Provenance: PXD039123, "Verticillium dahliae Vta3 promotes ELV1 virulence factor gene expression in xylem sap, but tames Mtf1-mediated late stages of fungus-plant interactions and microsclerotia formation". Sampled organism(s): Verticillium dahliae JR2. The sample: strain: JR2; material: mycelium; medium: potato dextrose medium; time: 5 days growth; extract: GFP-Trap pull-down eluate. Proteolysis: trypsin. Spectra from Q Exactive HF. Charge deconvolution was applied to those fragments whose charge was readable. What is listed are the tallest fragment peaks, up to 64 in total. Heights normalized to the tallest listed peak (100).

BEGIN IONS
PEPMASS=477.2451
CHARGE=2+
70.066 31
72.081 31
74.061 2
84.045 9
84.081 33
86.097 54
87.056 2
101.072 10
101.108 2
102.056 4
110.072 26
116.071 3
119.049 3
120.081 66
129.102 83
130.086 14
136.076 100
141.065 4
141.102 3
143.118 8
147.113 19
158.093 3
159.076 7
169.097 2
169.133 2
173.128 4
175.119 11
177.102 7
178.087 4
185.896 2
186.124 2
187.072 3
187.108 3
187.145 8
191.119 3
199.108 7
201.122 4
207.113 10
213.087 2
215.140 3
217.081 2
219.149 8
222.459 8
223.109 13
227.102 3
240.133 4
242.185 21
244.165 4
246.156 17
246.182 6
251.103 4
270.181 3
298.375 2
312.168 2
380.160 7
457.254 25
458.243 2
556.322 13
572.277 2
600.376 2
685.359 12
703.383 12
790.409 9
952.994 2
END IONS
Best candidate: YSFVGAGPR
Chance of being right: 0.99
Modified residues: none | Chemical formula: C44H64N12O12 | Bonds covered: 5 of 8 | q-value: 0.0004 | Precursor neutral mass: 952.476 Da
Peak annotations: 70.07 -> immonium P | 72.08 -> immonium V | 120.08 -> immonium F | 136.08 -> immonium Y | 158.09 -> y1-NH3+ | 175.12 -> y1+ | 223.11 -> a2+ | 251.10 -> b2+ | 312.17 -> y3-NH3+ | 380.16 -> b3-H2O+ | 457.25 -> y5+ | 556.32 -> y6+ | 703.38 -> y7+ | 790.41 -> y8+